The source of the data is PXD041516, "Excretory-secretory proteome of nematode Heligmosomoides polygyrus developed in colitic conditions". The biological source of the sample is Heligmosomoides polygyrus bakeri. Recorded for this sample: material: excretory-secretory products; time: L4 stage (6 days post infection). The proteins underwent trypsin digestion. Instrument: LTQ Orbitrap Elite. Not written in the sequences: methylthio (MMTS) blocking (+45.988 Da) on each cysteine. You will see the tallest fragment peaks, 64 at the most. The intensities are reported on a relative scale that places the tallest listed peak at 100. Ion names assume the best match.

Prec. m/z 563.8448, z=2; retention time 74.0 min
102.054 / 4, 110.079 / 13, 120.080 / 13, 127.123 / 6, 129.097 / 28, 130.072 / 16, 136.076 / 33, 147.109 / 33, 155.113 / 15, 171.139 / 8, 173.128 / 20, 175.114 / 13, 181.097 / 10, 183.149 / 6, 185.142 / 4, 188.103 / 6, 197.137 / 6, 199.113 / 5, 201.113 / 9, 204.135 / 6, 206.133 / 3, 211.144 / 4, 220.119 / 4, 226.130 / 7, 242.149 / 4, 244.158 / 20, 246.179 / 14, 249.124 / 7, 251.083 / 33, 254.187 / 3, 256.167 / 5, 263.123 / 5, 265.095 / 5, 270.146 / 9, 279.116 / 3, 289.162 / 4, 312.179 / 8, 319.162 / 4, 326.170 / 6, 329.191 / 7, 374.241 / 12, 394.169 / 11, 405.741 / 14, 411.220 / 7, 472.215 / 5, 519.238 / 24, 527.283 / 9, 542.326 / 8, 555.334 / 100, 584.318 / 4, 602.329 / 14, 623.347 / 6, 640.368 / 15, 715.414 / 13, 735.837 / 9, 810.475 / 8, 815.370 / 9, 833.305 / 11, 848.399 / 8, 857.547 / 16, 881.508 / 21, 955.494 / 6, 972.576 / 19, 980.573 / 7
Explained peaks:
127.123  a1
242.149  a2
246.179  y2
270.146  b2
374.241  y4
405.741  b8^2
527.283  b5
555.334  precursor-17^2
623.347  b6-17
640.368  b6
810.475  b8
857.547  y9
881.508  b9
972.576  y10
980.573  b10
Peptide: [Delta:H(2)C(2)]-KDASVIIGAVK
Confidence: probable, 90%
Modifications: an acetaldehyde adduct on the N-terminus | Precursor error: -0.6 ppm | Intensity explained: 34% | Backbone bonds with an ion: 8 of 10 | Neutral mass: 1125.675 Da | Order taken from the database: A3-V5